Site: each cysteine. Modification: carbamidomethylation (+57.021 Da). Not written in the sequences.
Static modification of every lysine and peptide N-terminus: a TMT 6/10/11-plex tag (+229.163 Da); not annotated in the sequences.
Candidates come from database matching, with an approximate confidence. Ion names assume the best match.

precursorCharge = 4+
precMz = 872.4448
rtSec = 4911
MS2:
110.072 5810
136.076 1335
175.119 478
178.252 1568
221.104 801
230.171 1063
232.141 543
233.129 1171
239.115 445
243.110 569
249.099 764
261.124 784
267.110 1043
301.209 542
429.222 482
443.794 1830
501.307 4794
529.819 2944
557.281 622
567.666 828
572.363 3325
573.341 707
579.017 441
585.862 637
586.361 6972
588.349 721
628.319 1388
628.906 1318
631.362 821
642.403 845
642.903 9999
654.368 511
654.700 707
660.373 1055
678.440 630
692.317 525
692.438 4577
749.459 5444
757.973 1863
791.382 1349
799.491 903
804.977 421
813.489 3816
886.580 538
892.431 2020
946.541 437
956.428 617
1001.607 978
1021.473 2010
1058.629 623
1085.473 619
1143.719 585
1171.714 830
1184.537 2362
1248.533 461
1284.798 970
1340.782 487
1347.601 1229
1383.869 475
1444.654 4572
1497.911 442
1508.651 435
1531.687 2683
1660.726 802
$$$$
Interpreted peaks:
y1 175.12
y2 232.14
y6 692.32
y8 956.43
y9 1085.47
y10 1248.53
y12 1508.65
b1 301.21
b4 886.58
b4 2+ 443.79
b5 1001.61
b5 2+ 501.31
b6 1058.63
b6 2+ 529.82
b7 1171.71
b7 2+ 586.36
b8 1284.80
b8 2+ 642.90
b9 1383.87
b9 2+ 692.44
b10 1497.91
b10 2+ 749.46
b11 2+ 813.49
b12 3+ 588.35
b13 2+ 946.54
b13 3+ 631.36
b14 3+ 660.37
y4-CH4SO 429.22
y5-CH4SO 557.28
y6-CH4SO 628.32
y7-CH4SO 791.38
y8-CH4SO 892.43
y9-CH4SO 1021.47
y10-CH4SO 1184.54
y11-CH4SO 1347.60
y12-CH4SO 1444.65
y13-CH4SO 1531.69
y14-CH4SO 1660.73
b11-NH3 2+ 804.98
a7 1143.72
int(PY-CO) 233.13
int(HE-CO) 239.12
int(NQ) 243.11
int(HE-H2O) 249.10
int(PY) 261.12
int(HE) 267.11
immonium H 110.07
immonium Y 136.08
intact tag 230.17
Interpretation: ALKDDGILVNQHESPYYETYAQNM(ox)GR
Posterior probability: 99%
Runners-up: none
Mods: oxidation on M24; Calculated monoisotopic mass: 3485.7291 Da; Precursor mass error: +6.0 ppm; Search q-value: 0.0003; Protein match: Polyamine aminopropyltransferase (speE, B8FZG7); Measured neutral mass: 3485.750 Da; Order not shown by the fragments: L2-D4, P15-Y16, T19-Y20, A21-M24

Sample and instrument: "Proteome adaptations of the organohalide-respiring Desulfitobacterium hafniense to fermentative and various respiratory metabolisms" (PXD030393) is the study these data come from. Source organism: Desulfitobacterium hafniense DCB-2. Experimental condition: strain: DCB-2; material: cells; extract: OFF-Gel peptide fraction; fraction: 03. Enzyme: trypsin. How were the spectra acquired? On Orbitrap Fusion Lumos, using HCD.